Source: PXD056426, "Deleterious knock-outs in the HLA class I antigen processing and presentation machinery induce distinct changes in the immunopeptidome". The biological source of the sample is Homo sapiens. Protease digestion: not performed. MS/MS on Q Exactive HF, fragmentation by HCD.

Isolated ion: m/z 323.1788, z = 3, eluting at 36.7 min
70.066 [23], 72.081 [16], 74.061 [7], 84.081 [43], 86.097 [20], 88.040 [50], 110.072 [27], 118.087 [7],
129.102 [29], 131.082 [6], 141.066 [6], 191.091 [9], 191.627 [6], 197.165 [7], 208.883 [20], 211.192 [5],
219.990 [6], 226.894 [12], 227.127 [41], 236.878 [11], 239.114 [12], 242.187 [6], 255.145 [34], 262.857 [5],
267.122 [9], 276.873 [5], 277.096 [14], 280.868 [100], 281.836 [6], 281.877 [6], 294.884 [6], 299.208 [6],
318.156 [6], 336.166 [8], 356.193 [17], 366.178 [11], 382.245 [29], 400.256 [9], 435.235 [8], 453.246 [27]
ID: KLGTDPTHV
Estimated confidence: firm
Elemental formula: C42H70N12O14; Calculated monoisotopic mass: 966.5134 Da; Backbone bonds with an ion: 7 of 8; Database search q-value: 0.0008; Taxon: Homo sapiens; Precursor neutral mass: 966.515 Da
Ion assignments: [(70.066, "imm. P"), (72.081, "imm. V"), (74.061, "imm. T"), (84.081, "imm. K-NH3"), (86.097, "imm. L/I"), (88.040, "imm. D"), (110.072, "imm. H"), (118.087, "y1+"), (191.627, "b4-H2O++"), (227.127, "y4++"), (239.114, "int(TH)"), (242.187, "b2+"), (255.145, "y2+"), (299.208, "b3+"), (318.156, "int(PTH-H2O)"), (336.166, "int(PTH)"), (356.193, "y3+"), (382.245, "b4-H2O+"), (400.256, "b4+"), (435.235, "y4-H2O+"), (453.246, "y4+")]